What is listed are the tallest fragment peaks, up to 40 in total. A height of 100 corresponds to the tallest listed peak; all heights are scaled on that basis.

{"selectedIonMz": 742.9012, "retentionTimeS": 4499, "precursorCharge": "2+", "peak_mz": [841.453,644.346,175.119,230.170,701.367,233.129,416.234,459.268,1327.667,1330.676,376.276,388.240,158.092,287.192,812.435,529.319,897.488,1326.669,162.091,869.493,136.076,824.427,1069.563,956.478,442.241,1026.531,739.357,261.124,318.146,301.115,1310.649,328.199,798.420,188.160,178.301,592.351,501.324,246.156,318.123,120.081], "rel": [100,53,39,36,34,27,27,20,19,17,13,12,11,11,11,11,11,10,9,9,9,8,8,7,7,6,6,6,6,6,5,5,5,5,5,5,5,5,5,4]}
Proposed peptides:
  (tmt)-GELDGPVENGLR: 0.99
Modified residues: a TMT 6/10/11-plex tag on the N-terminus | Molecular formula: C60[13C]4H106N17[15N]O22 | Calculated mass: 1483.7834 Da | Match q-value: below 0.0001 | Protein: Protein phosphatase 1 regulatory inhibitor subunit 16B (Ppp1r16b, Q8VHQ3) | Residues: 419-430 | Taxon: Mus musculus | Observed mass: 1483.788 Da | Order not fixed by the main ion series: N9-L11
Peak assignments:
mz,ion
158.092,y1-NH3
175.119,y1
230.170,whole tag
287.192,b1
301.115,ENG internal
328.199,y3-NH3
388.240,a2
416.234,b2
442.241,y4-NH3
459.268,y4
501.324,a3
529.319,b3
644.346,b4
701.367,b5
798.420,b6
824.427,y8-NH3
841.453,y8
869.493,a7
897.488,b7
956.478,y9
1026.531,b8
1069.563,y10

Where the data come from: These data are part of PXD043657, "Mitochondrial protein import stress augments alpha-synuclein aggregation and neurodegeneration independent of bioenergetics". Species sampled: Mus musculus. The sample: material: spinal cord, Triton X-100 insoluble fraction; extract: 0.5% Triton X-100 insoluble fraction. The peptides come from proteins digested with trypsin. MS instrument: Orbitrap Fusion Lumos.